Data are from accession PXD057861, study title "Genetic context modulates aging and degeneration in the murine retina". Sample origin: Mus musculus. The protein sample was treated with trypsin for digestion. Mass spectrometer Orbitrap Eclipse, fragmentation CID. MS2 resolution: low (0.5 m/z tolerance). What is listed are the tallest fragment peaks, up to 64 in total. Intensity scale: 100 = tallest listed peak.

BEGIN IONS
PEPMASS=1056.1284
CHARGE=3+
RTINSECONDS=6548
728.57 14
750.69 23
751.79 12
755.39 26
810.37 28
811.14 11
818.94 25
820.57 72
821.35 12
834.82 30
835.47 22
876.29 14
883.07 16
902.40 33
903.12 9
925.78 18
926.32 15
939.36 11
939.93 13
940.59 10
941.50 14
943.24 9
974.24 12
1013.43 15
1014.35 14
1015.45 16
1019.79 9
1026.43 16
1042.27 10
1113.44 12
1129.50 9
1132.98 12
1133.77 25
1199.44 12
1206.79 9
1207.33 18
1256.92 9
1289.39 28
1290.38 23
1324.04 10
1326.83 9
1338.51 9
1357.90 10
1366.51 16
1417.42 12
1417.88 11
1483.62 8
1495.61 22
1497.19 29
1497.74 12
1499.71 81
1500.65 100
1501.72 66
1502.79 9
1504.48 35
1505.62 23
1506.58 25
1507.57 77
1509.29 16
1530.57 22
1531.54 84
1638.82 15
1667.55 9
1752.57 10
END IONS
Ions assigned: 755.39 is y6 | 902.40 is y7 | 1015.45 is y8 | 1129.50 is y9 | 1289.39 is y10 | 1499.71 is y12 | 750.69 is y12++ | 818.94 is y13++ | 876.29 is y14++ | 1113.44 is y18++ | 1366.51 is y22++ | 1013.43 is b6 | 1199.44 is b7 | 1530.57 is b10 | 1667.55 is b11 | 834.82 is b11++ | 883.07 is b12++ | 939.36 is b13++ | 1019.79 is b14++ | 1132.98 is b16++ | 1206.79 is b17++ | 1256.92 is b18++ | 1290.38 is y10 isotope
Peptide call: [TMTpro]-MVC[Carbamidomethyl]C[Carbamidomethyl]SAWSEDHPIC[Carbamidomethyl]NLFTC[Carbamidomethyl]GFDR
Est. probability: 99%
Not ruled out: none
Mods: a TMTpro tag on the N-terminus, carbamidomethylation on C3, carbamidomethylation on C4, carbamidomethylation on C14 and carbamidomethylation on C19
Molecular formula: C128[13C]7H201N35[15N]2O41S5
Monoisotopic mass: 3165.3560 Da
Precursor error: +2.3 ppm
Matched intensity: 33%
Bonds covered: 14 of 22
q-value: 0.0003
From protein: WD repeat-containing protein 37 (Wdr37, Q8CBE3)
Protein positions: 458-480
Neutral mass: 3165.363 Da